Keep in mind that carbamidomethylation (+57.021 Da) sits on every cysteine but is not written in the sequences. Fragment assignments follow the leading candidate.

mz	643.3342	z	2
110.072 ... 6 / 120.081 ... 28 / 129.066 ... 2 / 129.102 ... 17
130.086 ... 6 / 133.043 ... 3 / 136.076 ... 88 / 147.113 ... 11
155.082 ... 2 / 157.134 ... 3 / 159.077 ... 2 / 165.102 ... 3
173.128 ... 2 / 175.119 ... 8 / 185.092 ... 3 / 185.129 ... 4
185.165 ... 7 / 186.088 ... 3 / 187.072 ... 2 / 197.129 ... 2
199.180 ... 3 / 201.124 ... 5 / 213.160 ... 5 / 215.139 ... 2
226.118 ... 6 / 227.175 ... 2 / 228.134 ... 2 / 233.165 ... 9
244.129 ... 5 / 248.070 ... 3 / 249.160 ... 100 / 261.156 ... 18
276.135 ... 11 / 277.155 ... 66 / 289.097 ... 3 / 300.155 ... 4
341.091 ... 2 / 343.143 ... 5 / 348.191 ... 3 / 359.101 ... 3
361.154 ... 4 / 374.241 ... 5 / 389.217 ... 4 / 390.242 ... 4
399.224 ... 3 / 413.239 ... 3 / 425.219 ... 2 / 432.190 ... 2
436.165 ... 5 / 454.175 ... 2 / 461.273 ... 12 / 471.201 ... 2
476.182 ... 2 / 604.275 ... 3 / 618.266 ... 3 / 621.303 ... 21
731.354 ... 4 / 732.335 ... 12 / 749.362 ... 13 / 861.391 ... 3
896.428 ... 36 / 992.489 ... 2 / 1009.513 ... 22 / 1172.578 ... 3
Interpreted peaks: 249.160 = a2; 136.076 = imm(Y); 277.155 = b2; 896.428 = y7; 120.081 = imm(F); 1009.513 = y8; 621.303 = y5; 261.156 = y2; 129.102 = y1-H2O; 749.362 = y6; 732.335 = y6-NH3; 461.273 = y4; 147.113 = y1; 276.135 = int FQ; 130.086 = y1-NH3; 436.165 = int FQC; 201.124 = int SL; 374.241 = y3; 343.143 = int CSL-H2O; 244.129 = y2-NH3; 361.154 = int CSL; 731.354 = y6-H2O; 389.217 = int IFQ; 390.242 = b3; 1172.578 = y9; 248.070 = int CS; 133.043 = imm(C(cam)); 289.097 = int QC; 604.275 = y5-NH3; 173.128 = int SL-CO; 992.489 = y8-NH3; 228.134 = int LN
Ranking: {"LYIFQCSLNK": "near certain"}
Bonds covered: 9 of 9
Precursor neutral mass: 1284.654 Da

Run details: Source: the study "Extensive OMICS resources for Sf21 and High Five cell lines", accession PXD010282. The study's record names Spodoptera frugiperda and Trichoplusia ni. Conditions of this sample: strain: Sf21; material: cells; extract: tryptic peptides, high pH reversed-phase prefractionated; method: MaxQuant Andromeda peak list, HCD FTMS. The proteins underwent trypsin digestion. Where isotope peaks gave a fragment's charge, it was converted to its singly charged m/z.